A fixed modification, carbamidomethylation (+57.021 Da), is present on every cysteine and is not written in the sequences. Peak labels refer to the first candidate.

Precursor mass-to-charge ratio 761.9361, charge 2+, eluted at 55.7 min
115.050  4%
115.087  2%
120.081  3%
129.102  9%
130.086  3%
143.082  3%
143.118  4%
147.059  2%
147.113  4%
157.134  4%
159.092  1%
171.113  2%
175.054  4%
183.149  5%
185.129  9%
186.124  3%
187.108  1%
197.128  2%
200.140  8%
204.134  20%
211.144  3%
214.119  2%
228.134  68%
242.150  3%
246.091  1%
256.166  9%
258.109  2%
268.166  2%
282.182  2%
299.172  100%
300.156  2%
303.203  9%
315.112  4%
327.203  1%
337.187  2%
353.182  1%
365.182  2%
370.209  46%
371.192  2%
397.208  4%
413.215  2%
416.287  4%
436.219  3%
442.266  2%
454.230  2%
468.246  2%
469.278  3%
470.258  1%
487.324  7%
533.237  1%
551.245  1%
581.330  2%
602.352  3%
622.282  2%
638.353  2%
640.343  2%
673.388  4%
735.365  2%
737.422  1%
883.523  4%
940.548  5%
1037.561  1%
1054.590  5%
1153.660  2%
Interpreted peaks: 147.113 [y1 +K], 204.134 [y2 +G], 303.203 [y3 +V], 416.287 [y4 +L], 487.324 [y5 +A], 602.352 [y6 +D], 673.388 [y7 +A], 883.523 [y9 +PI], 442.266 [y9++], 940.548 [y10 +G], 1054.590 [y11 +N], 1153.660 [y12 +V], 115.050 [b1 +(+43.01)-A], 228.134 [b2 +I], 299.172 [b3 +A], 370.209 [b4 +A], 469.278 [b5 +V], 640.343 [b7 +NG], 129.102 [y1-H2O], 130.086 [y1-NH3], 186.124 [y2-H2O], 187.108 [y2-NH3], 1037.561 [y11-NH3], 200.140 [a2], 115.087 [AA-CO internal], 143.082 [AA internal], 143.118 [AV-CO internal], 157.134 [IA-CO internal], 171.113 [AV internal], 183.149 [PI-CO internal], 185.129 [IA internal], 211.144 [PI internal], 214.119 [VN internal], 242.150 [AAV internal], 256.166 [IAA internal], 258.109 [ADA internal], 268.166 [GPI internal], 282.182 [PIA internal], 300.156 [IAD internal], 371.192 [IADA internal], 397.208 [PIAD internal], 468.246 [PIADA internal], 581.330 [PIADAL internal]
What it could be:
1) (+43.01)-AIAAVNGPIADALVGK (strong)
PTMs: carbamylation on the N-terminus
Molecular formula: C67H115N19O21
Precursor error: +4.0 ppm
Explained intensity: 90%
Cleavages seen: 14 of 15
Organism: Vibrio anguillarum
Precursor neutral mass: 1521.858 Da
Residues whose order the peaks leave open: P8-I9

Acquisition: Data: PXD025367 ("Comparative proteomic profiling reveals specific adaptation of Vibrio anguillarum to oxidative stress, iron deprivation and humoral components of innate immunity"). The sample originates from Vibrio anguillarum. Proteins were digested with trypsin. How were the spectra acquired? On Q Exactive, using HCD.